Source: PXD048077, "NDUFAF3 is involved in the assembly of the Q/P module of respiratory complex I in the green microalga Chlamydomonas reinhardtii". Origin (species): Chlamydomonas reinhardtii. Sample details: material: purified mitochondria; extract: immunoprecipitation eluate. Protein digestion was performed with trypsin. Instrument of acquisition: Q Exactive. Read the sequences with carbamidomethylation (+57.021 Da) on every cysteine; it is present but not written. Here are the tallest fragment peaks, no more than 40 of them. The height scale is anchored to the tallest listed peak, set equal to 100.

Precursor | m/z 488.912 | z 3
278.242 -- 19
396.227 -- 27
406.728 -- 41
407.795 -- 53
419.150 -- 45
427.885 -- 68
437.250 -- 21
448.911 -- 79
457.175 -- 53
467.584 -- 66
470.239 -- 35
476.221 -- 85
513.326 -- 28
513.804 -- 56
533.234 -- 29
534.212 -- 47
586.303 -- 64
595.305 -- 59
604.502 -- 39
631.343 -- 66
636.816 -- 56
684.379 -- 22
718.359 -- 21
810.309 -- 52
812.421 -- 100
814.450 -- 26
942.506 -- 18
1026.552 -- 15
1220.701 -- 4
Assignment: GM[Oxidation]AYTLGAFFDKK
Conf.: strong
Mods: oxidation on M2
Chemical formula: C68H101N15O19S
Calculated mass: 1463.7119 Da
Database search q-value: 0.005
Taxon: Chlamydomonas reinhardtii
Neutral mass: 1463.714 Da
Order not shown by the fragments: G1-A3, T5-L6, G7-A8, F9-K13
Peak assignments: 812.421 [y7]; 586.303 [y10-H2O 2+]; 595.305 [y10 2+]; 684.379 [y5]; 1026.552 [y9]